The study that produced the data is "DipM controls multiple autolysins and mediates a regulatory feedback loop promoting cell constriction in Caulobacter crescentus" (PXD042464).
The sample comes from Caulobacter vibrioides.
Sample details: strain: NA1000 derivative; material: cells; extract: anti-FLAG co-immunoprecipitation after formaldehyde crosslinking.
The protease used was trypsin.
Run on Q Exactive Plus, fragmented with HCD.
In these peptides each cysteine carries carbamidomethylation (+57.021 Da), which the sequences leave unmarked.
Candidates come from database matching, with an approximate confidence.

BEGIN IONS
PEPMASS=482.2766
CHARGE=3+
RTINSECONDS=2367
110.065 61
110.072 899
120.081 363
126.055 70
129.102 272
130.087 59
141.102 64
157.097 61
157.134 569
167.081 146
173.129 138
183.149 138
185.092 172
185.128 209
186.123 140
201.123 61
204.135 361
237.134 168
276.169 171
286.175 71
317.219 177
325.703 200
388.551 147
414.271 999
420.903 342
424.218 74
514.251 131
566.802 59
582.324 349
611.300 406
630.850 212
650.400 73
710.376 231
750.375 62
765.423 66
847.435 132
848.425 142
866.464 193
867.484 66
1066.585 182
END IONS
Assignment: LAPPSLTDVHPLGK
Posterior probability: 99%
Could also be: none close
PTMs: none; Theoretical neutral mass: 1443.8086 Da; Precursor mass error: -0.4 ppm; Matched intensity: 80%; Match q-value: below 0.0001; Source protein: glutathione transferase (CCNA_03185, A0A0H3CBN5); Protein positions: 39-52; Neutral mass: 1443.808 Da; Order not shown by the fragments: L1-A2, S5-T7, G13-K14
Fragment annotation: 414.271: y4, 110.072: immonium H, 157.134: a2, 611.300: internal-PPSLTD, 204.135: y2, 582.324: y11++, 420.903: y12+++, 129.102: y1-H2O, 630.850: y12++, 185.128: b2, 325.703: y6++, 1066.585: y10, 317.219: y3, 185.092: internal-PS, 276.169: y5++, 237.134: internal-VH, 388.551: y11+++, 167.081: internal-PS-H2O, 186.123: y2-H2O, 173.129: internal-SL-CO, 514.251: internal-PSLTD, 650.400: y6, 765.423: y7, 201.123: internal-SL, 157.097: internal-PS-CO, 130.087: y1-NH3